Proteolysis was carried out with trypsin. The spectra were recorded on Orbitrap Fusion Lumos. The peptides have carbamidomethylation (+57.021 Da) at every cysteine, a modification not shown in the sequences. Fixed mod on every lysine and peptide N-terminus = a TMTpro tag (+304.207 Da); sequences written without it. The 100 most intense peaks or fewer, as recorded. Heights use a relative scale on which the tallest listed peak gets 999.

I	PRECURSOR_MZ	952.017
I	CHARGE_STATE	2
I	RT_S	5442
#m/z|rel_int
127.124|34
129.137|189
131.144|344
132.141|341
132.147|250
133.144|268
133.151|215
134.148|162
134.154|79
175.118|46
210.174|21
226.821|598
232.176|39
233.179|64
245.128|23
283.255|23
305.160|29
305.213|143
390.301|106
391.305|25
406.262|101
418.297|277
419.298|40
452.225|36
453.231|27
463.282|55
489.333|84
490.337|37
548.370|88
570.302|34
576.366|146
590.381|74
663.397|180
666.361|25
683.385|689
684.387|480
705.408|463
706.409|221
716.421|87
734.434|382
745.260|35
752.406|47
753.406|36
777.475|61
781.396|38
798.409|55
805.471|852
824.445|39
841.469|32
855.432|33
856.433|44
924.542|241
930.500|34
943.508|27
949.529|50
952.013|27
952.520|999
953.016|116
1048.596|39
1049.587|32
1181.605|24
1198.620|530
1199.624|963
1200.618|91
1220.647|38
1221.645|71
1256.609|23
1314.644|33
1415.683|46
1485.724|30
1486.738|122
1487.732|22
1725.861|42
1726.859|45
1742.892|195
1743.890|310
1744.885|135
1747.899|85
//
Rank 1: IATDPFVGN(+0.98)LTFFR
Match confidence: very high, 99%
Chemical formula: C84[13C]7H136N18[15N]2O24 | Calculated mass: 1902.0212 Da | Explained intensity: 46% | Backbone bonds with an ion: 10 of 13 | Neutral mass: 1902.019 Da | Residues whose order the peaks leave open: P5-F6, T11-F13
Labelled peaks: 175.118 -> y1, 570.302 -> y4, 683.385 -> y5, 798.409 -> y6, 855.432 -> y7, 1198.620 -> y10, 1485.724 -> y13, 418.297 -> b1, 489.333 -> b2, 590.381 -> b3, 705.408 -> b4, 949.529 -> b6, 1048.596 -> b7, 1220.647 -> b9, 305.160 -> y2-NH3, 452.225 -> y3-NH3, 666.361 -> y5-NH3, 1181.605 -> y10-NH3, 390.301 -> a1, 943.508 -> p-NH3 2+, 952.013 -> p 2+, 305.213 -> cleaved tag, 127.124 -> reporter, 129.137 -> reporter, 131.144 -> reporter, 132.141 -> reporter, 132.147 -> reporter, 133.144 -> reporter, 133.151 -> reporter, 134.148 -> reporter, 134.154 -> reporter, 391.305 -> a1 isotope, 419.298 -> b1 isotope, 490.337 -> b2 isotope, 684.387 -> y5 isotope, 706.409 -> b4 isotope